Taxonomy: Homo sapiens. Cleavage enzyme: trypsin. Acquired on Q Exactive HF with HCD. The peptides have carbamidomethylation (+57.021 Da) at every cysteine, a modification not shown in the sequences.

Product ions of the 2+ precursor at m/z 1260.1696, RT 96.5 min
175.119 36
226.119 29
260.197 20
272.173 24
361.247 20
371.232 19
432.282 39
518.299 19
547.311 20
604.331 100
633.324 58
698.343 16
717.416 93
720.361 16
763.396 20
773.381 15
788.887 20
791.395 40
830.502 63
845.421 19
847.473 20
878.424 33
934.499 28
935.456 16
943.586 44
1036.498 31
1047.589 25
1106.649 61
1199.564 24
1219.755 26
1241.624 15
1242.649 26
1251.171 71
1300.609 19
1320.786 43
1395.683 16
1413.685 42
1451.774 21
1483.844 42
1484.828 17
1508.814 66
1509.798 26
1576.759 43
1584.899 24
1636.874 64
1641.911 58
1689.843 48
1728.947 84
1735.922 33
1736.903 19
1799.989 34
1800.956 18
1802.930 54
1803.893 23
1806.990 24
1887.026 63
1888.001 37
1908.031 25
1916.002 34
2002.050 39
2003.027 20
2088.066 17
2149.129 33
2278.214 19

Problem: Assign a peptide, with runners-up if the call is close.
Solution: KIEFDSASGTYTLYLIIGDATLK
Certainty: confident, 99%

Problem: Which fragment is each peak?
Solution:
* 260.197 = y2
* 361.247 = y3
* 371.232 = b3
* 432.282 = y4
* 518.299 = b4
* 547.311 = y5
* 604.331 = y6
* 633.324 = b5
* 698.343 = b13-H2O²⁺
* 717.416 = y7
* 720.361 = b6
* 763.396 = a7
* 773.381 = b7-H2O
* 788.887 = b14²⁺
* 791.395 = b7
* 830.502 = y8
* 845.421 = b15²⁺
* 878.424 = b8
* 935.456 = b9
* 943.586 = y9
* 1036.498 = b10
* 1106.649 = y10
* 1199.564 = b11
* 1251.171 = prec-H2O²⁺
* 1300.609 = b12
* 1320.786 = y12
* 1395.683 = b13-H2O
* 1413.685 = b13
* 1483.844 = y13
* 1576.759 = b14
* 1584.899 = y14
* 1641.911 = y15
* 1689.843 = b15
* 1728.947 = y16
* 1799.989 = y17
* 1802.930 = b16
* 1887.026 = y18
* 1916.002 = b17
* 2002.050 = y19
* 2088.066 = b19
* 2149.129 = y20

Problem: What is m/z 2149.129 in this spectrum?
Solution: m/z 2149.129 is assigned as y20, that is, the last 20 residues (FDSASGTYTLYLIIGDATLK), charge 1+.

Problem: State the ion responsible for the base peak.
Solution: It is y6 at m/z 604.331: the last 6 residues (GDATLK), charge 1+.